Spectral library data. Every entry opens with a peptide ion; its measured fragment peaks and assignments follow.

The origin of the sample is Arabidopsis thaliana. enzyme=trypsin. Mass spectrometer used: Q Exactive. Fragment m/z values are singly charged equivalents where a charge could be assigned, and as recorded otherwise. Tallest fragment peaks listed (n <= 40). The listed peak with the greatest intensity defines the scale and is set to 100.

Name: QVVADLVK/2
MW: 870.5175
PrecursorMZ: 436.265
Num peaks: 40
120.081 5
129.102 15 y1-H2O
130.086 14 y1-NH3
143.118 6
147.113 31 y1
155.117 6
175.119 13
182.128 30
183.113 59
200.139 31 a2
210.123 13 b2-H2O
211.107 14 b2-NH3
228.134 12 b2
246.181 20 y2
286.139 17 internal-VAD
300.155 16 internal-ADL
304.161 11
309.192 9 b3-H2O
310.176 11 b3-NH3
322.703 12 y6 2+
359.265 24 y3
371.228 12
380.228 6 b4-H2O
399.222 25 internal-VADL
411.224 8
414.197 7
417.245 29
474.292 28 y4
495.255 61 b5-H2O
498.291 6
530.329 20
545.328 100 y5
608.339 54 b6-H2O
644.397 85 y6
645.354 39
707.407 8 b7-H2O
742.372 13
759.398 42
853.512 95
870.473 5
Confidence in the match: secure